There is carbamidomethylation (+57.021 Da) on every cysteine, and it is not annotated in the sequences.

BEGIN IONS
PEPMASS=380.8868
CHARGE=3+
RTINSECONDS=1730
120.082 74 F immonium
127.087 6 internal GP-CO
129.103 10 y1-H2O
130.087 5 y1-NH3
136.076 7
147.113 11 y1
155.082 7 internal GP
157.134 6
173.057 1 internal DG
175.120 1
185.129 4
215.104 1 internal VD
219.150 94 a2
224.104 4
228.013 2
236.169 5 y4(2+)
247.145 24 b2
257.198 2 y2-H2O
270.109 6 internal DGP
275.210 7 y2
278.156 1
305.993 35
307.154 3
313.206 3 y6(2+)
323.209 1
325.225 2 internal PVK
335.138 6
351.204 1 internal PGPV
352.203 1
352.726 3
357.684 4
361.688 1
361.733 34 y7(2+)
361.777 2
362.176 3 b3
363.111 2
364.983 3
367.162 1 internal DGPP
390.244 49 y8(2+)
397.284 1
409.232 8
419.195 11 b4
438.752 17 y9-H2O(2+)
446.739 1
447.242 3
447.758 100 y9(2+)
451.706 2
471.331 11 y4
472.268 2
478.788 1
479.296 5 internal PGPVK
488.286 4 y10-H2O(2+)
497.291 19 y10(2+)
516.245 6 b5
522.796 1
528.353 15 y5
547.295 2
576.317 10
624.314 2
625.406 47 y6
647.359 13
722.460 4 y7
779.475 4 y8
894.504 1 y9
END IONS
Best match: FVDGPPGPVKK, 99%
Explained intensity: 82%
Cleavages seen: 9 of 10
Taxon: Homo sapiens
Measured neutral mass: 1139.639 Da

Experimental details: In terms of species, the sample is from Homo sapiens. The spectra were recorded with HCD fragmentation.